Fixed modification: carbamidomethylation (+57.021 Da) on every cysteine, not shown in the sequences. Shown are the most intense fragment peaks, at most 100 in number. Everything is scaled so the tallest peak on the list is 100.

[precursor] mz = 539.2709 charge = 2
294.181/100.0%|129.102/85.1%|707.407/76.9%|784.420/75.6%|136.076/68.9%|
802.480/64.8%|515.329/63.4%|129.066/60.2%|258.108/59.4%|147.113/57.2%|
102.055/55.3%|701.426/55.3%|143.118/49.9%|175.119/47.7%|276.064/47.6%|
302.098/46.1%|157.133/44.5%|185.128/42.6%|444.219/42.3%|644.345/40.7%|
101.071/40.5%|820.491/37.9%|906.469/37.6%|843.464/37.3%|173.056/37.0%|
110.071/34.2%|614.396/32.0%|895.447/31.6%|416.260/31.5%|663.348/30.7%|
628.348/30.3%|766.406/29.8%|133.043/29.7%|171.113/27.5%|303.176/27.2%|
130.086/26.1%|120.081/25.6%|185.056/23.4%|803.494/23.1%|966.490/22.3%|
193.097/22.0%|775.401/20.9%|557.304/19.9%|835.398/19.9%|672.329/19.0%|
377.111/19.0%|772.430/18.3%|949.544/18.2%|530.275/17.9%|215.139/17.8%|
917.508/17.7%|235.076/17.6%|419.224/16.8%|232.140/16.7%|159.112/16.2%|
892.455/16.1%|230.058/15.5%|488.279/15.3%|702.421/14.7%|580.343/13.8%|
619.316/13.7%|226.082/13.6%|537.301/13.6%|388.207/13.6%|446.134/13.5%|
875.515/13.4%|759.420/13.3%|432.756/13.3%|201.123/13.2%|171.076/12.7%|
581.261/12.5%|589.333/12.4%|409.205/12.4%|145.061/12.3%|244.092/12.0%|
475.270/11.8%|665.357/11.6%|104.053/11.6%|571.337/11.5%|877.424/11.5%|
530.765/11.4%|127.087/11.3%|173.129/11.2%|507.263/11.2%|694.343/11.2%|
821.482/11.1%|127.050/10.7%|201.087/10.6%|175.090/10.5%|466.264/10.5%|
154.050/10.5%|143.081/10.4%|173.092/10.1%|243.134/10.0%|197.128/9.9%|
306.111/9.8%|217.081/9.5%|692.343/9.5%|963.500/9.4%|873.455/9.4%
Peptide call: CDTSVVLGAR, 99%
Modifications: only the fixed ones | Calculated mass: 1076.5284 Da | Intensity explained: 17% | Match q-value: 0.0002 | Residues the ladder does not order: G8-A9
Peak assignments: a1 (133.043) | y1 (175.119) | b2 (276.064) | y3 (303.176) | b3 (377.111) | y4 (416.260) | b4-H2O (446.134) | y5 (515.329) | y6 (614.396) | y7 (701.426) | y8 (802.480) | y9 (917.508)
Probable co-eluting peptide: GAELGIKDFK [z=2] - b2 (129.066) | y1 (147.113) | b3 (258.108) | y2 (294.181) | y3 (409.205) | y4 (537.301) | y6 (707.407) | b8 (784.420) | y7 (820.491)

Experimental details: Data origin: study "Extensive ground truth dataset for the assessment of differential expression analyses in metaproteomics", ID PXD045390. The peptides result from digestion with trypsin. Mass spectrometer Orbitrap Exploris 480, fragmentation HCD.